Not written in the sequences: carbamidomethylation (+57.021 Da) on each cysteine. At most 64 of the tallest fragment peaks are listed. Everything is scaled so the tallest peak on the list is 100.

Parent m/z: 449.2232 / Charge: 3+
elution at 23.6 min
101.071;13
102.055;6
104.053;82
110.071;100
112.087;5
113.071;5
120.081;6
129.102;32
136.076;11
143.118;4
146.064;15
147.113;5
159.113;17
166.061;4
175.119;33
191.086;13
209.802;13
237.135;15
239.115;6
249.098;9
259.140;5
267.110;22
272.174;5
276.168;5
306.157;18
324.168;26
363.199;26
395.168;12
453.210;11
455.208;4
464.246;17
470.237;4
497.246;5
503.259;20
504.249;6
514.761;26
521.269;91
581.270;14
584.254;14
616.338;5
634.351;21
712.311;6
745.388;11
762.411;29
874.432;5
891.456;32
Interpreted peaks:
| m/z | ion |
|---|---|
| 101.071 | imm. Q |
| 102.055 | imm. E |
| 104.053 | imm. M |
| 110.071 | imm. H |
| 112.087 | imm. R-NH3 |
| 175.119 | y1 |
| 191.086 | a2 |
| 237.135 | int(VH) |
| 239.115 | int(HE-CO) |
| 249.098 | int(HE-H2O) |
| 259.140 | y2-NH3 |
| 267.110 | int(HE) |
| 276.168 | y2 |
| 306.157 | int(SVH-H2O) |
| 324.168 | int(SVH) |
| 363.199 | y3 |
| 395.168 | int(HEQ) |
| 453.210 | int(SVHE) |
| 455.208 | b4 |
| 464.246 | y4 |
| 503.259 | y5-H2O |
| 514.761 | y9++ |
| 521.269 | y5 |
| 584.254 | b5 |
| 616.338 | y6-H2O |
| 634.351 | y6 |
| 712.311 | b6 |
| 745.388 | y7-NH3 |
| 762.411 | y7 |
| 874.432 | y8-NH3 |
| 891.456 | y8 |
Call: MSVHEQLGTSTR
Reliability: high, 99%
Mods: none | Molecular formula: C54H92N18O20S | Calculated mass: 1344.6456 Da | Bonds covered: 9 of 11 | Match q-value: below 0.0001 | Source protein: Emp24/gp25L/p24 family protein (BN1205_059970, B9Q7B8) | Location: 213-224 | Organism: Toxoplasma gondii

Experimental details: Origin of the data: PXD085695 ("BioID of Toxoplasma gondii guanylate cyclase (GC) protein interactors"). The origin of the sample is Toxoplasma gondii RH. Sample conditions: strain: RH; material: tachyzoites (purified from human foreskin fibroblasts); treatment: biotin 160 µM; time: 18 h; medium: D10 medium on human foreskin fibroblasts; extract: streptavidin pull-down of biotinylated proteins, on-bead trypsin digest. Enzyme used for proteolysis: trypsin. Instrument used: Q Exactive.